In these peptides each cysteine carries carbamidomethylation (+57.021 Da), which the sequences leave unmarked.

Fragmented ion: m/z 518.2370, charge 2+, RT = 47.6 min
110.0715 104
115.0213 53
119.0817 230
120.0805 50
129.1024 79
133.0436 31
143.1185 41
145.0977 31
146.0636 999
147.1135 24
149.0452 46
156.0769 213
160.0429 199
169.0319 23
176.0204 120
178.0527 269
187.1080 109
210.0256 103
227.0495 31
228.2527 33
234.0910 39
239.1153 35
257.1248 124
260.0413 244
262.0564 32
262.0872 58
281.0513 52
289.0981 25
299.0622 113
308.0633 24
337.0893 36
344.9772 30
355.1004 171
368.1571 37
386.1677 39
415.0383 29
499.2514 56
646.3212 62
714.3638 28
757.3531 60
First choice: TCQFLETH
Match confidence: 0.90
Mods: only the fixed ones
Theoretical neutral mass: 1034.4491 Da
Intensity explained: 22%
Observed mass: 1034.459 Da
Fragment ions:
m/z 110.0715: Imm-H
m/z 120.0805: Imm-F
m/z 133.0436: Imm-C(cam)
m/z 156.0769: y1
m/z 234.0910: a2
m/z 239.1153: y2-H2O
m/z 257.1248: y2
m/z 262.0872: b2
m/z 368.1571: y3-H2O
m/z 386.1677: y3
m/z 499.2514: y4
m/z 646.3212: y5
m/z 757.3531: y6-NH3

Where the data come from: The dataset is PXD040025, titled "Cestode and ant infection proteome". The material is from Temnothorax nylanderi. The digesting enzyme was trypsin. Acquisition details: instrument Q Exactive HF, fragmentation HCD.